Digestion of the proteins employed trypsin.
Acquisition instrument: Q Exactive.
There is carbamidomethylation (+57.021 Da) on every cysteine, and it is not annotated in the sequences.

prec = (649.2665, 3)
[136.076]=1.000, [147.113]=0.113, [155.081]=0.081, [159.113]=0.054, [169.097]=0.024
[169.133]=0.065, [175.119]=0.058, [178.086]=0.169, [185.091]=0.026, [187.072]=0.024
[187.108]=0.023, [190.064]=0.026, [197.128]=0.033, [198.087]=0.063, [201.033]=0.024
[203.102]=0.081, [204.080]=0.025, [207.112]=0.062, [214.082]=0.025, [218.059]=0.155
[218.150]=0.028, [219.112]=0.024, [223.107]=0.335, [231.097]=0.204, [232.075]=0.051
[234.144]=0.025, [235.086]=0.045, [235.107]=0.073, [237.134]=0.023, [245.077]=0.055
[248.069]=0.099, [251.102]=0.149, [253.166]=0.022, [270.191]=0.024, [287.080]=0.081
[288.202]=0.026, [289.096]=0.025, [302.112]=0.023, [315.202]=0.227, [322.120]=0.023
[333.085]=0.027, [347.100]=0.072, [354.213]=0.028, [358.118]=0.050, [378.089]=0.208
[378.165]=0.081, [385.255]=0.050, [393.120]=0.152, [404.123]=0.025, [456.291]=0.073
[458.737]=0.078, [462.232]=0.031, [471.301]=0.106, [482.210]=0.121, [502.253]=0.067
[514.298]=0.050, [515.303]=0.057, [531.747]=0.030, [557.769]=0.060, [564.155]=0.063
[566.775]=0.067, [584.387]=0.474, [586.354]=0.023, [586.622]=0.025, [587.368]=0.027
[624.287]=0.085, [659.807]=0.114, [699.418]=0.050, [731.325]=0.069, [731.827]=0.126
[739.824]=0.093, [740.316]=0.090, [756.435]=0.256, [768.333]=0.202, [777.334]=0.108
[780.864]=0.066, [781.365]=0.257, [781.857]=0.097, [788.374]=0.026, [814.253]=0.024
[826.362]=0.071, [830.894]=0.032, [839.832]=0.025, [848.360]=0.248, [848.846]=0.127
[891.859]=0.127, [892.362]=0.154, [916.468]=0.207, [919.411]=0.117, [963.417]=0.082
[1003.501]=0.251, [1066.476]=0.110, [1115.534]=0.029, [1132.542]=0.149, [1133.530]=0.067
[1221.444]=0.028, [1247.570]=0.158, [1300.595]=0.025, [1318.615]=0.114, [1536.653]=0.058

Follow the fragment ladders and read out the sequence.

The precursor's neutral mass is 1944.778 Da, given m/z 649.2665 and charge 3+.

From the C-terminus, the y series, with water plus one proton (19.018) as its origin:
y1 147.113: +128.095 = K
y2 218.150: +71.037 = A
y3 315.202: +97.052 = P
y4 471.301: +156.099 = R
y5 584.387: +113.086 = L/I
y6 699.418: +115.031 = D
y7 756.435: +57.017 = G
y8 916.468: +160.033 = C(+57.02)
y9 1003.501: +87.033 = S
y10 1132.542: +129.041 = E
y11 1247.570: +115.028 = D
y12 1318.615: +71.045 = A
Delta mass, final y ion to intact peptide (MH+): 627.17 = an unread stretch

Stepping through the b ions from the N-terminus, beginning from a proton (1.007):
b2 251.102: +250.095 = a gap (could be S + Y, in either order)
b(n) 814.253: +563.151 = an unread stretch

The complement of y 1318.615 lies 377.08 from b 251.102: an unread stretch

That gives (250.095 Da)(377.08 Da)ADESCGDLRPAK; these steps do not settle the rest. Any L could be I.

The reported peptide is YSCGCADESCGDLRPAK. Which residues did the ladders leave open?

- YS: calculated 250.095, observed 250.095
- C[Carbamidomethyl]GC[Carbamidomethyl]: calculated 377.083, observed 377.08
Total: 1944.776 Da calculated, 1944.778 Da from the precursor.

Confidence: high, 99%
Peak annotations: {"y1": 147.11, "y2": 218.15, "y3": 315.20, "y4": 471.30, "y5": 584.39, "y6": 699.42, "y7": 756.44, "y8": 916.47, "y8++": 458.74, "y9": 1003.50, "y9++": 502.25, "y10": 1132.54, "y10++": 566.78, "y11": 1247.57, "y11++": 624.29, "y12": 1318.62, "y12++": 659.81, "y13++": 739.82, "y14++": 768.33, "y16++": 891.86, "b2": 251.10, "b7": 814.25, "y10-H2O++": 557.77, "y12-H2O": 1300.60, "y15-NH3++": 839.83, "b3-H2O": 393.12, "a2": 223.11, "int PA": 169.10, "int AD": 187.07, "int CG-CO": 190.06, "int CA-CO": 204.08, "int CG": 218.06, "int CA": 232.08, "int DE": 245.08, "int SC": 248.07, "int LR": 270.19, "int GCA": 289.10, "int CGD": 333.09, "int CAD": 347.10, "int CGC": 378.09, "int GCAD": 404.12, "Imm-Y": 136.08, "y16++ iso1": 892.36}